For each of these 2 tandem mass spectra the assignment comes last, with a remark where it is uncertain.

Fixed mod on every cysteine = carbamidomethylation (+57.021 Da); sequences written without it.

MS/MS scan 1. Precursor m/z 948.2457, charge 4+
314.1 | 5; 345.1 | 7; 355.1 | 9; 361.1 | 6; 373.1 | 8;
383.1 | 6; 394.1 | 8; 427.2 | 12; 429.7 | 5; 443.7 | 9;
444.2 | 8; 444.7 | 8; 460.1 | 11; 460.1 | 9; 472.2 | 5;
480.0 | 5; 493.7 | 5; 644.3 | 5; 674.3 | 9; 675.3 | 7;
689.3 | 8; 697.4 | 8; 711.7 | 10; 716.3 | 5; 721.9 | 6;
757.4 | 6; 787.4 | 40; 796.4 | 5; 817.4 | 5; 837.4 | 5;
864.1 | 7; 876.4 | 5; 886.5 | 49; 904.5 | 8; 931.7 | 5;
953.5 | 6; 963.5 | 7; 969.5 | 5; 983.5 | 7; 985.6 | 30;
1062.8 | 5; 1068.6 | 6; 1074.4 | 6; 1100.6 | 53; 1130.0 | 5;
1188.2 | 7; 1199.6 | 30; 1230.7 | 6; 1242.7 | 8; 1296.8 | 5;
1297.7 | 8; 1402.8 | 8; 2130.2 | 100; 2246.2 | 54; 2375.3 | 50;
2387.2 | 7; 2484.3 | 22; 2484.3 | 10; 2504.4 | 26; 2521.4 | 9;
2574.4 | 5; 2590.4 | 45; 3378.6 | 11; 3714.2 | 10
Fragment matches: nothing assigned
Match: no peptide assigned

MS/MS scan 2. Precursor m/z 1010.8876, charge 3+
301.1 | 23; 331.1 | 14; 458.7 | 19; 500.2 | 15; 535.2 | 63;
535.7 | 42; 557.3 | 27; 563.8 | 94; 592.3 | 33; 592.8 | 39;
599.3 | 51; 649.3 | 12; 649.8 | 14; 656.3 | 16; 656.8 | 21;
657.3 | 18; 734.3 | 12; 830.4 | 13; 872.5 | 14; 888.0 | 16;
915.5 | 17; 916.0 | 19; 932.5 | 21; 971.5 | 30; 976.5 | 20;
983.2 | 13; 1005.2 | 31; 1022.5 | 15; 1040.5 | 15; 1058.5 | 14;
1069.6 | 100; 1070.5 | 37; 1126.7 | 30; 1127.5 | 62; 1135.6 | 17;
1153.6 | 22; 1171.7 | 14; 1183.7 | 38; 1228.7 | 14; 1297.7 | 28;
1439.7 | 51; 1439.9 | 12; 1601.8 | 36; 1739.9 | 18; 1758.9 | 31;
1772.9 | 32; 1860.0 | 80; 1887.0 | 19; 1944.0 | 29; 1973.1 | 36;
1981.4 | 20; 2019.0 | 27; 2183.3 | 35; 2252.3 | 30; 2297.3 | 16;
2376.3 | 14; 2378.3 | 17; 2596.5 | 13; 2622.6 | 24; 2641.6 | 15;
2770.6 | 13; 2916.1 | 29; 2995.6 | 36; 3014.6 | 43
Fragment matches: nothing assigned
Match: none found

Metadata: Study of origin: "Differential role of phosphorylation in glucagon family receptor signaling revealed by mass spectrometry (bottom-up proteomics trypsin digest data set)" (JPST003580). Biological source: Homo sapiens. Sample details: strain: FreeStyle 293-F; material: cells; treatment: GIP (1-42); dose: 1 µM; time: 10 min. The proteins had been digested by trypsin. Fragment masses are of low resolution, good to about 0.5 m/z.